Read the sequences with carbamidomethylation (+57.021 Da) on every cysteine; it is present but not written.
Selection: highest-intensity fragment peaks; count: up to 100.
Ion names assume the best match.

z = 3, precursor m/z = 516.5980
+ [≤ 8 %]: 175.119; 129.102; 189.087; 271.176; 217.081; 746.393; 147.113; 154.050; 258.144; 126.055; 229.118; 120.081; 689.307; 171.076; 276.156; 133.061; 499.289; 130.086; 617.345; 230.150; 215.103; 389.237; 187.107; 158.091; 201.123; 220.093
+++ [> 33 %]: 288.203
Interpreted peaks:
  147.113 y1+
  276.156 y2+
  389.237 y3+
  617.345 y5+
  746.393 y6+
  217.081 b2+
  689.307 b6+
  129.102 y1-H2O+
  130.086 y1-NH3+
  258.144 y2-H2O+
  215.103 b4-NH3++
  189.087 a2+
Peptide: SETKNELEDLLEK 99%
Modified residues: none; Formula: C65H110N16O27; Monoisotopic mass: 1546.7726 Da; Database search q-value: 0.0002; Source protein: Protein SseB (sseB, P0AFZ1); Protein positions: 2-14; Organism: Escherichia coli; Order not shown by the fragments: S1-E2, T3-E6, D9-L10

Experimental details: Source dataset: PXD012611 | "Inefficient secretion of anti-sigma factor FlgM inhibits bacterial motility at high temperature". The biological source of the sample is Escherichia coli. Experimental condition: run type: fraction series; material: cells; pool: peptides of all growth temperatures (37°C and 42°C); extract: high pH reversed-phase peptide fraction. Proteins were proteolysed with trypsin. Acquisition instrument: Q Exactive.